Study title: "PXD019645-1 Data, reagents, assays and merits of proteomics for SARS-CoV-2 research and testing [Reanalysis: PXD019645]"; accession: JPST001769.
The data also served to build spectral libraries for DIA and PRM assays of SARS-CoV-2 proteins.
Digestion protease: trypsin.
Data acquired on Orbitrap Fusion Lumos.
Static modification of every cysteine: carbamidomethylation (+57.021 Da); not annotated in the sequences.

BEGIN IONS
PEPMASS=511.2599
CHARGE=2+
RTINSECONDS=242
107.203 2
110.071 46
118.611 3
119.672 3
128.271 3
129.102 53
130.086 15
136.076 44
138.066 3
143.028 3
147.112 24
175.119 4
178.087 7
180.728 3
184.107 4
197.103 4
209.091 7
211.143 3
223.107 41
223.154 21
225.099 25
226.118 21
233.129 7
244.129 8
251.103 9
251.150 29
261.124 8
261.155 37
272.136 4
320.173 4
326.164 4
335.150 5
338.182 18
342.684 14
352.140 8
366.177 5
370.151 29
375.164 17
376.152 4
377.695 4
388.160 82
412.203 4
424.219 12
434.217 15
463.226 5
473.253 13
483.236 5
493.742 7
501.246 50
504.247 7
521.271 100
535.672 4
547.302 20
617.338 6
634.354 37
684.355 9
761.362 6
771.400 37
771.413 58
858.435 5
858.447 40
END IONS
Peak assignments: 110.071 imm. H; 129.102 y1-H2O; 130.086 y1-NH3; 136.076 imm. Y; 147.112 y1; 197.103 int SH-CO; 211.143 int LP; 223.107 a2; 223.154 int HL-CO; 225.099 int SH; 233.129 int PY-CO; 244.129 y2-NH3; 251.103 b2; 251.150 int HL; 261.124 int PY; 261.155 y2; 320.173 int SHL-H2O; 338.182 int SHL; 370.151 b3-H2O; 375.164 int PYN; 377.695 y6-NH3++; 388.160 b3; 424.219 y3; 473.253 a4; 483.236 b4-H2O; 501.246 b4; 504.247 y4-NH3; 521.271 y4; 634.354 y5; 761.362 b6; 771.413 y6; 858.447 y7
Top hit: YSHLPYNK
P(correct): 0.99
Next best: -
Monoisotopic mass: 1020.5029 Da; Precursor error: +2.3 ppm; Share of listed intensity explained: 80%; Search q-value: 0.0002